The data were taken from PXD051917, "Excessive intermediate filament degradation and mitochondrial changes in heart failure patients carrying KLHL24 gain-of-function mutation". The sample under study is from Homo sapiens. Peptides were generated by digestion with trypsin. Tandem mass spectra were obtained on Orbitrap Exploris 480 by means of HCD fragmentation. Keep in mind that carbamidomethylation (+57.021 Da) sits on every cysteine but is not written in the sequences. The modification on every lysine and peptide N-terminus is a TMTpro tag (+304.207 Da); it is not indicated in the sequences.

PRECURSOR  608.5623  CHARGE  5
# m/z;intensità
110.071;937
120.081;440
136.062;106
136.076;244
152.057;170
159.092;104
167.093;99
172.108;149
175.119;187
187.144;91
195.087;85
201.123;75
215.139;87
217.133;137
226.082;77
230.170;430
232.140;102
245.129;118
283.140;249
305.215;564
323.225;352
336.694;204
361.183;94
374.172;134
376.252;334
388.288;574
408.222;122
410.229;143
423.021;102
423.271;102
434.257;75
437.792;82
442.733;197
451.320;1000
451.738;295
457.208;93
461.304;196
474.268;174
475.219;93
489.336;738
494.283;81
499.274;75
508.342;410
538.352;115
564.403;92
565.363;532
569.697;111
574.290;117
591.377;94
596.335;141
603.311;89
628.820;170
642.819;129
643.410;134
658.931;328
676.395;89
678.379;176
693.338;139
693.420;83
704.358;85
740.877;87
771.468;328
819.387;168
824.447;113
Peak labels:
451.32: y1 +K
508.34: y2 +G
565.36: y3 +G
693.42: y4 +Q
376.25: b1 +A
489.34: b2 +L
643.41: b4 +PG
771.47: b5 +Q
658.93: b7 2+ +LK
676.40: y4-NH3
283.14: internal PGQ
374.17: internal PFE
475.22: internal PFET
120.08: imm(F)
305.22: whole tag
Best match: ALPGQLKPFETLLSQNQGGK
Confidence: 0.90
Next best: none
Backbone bonds with an ion: 9 of 19 | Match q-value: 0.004 | Organism: Homo sapiens | Neutral mass: 3037.775 Da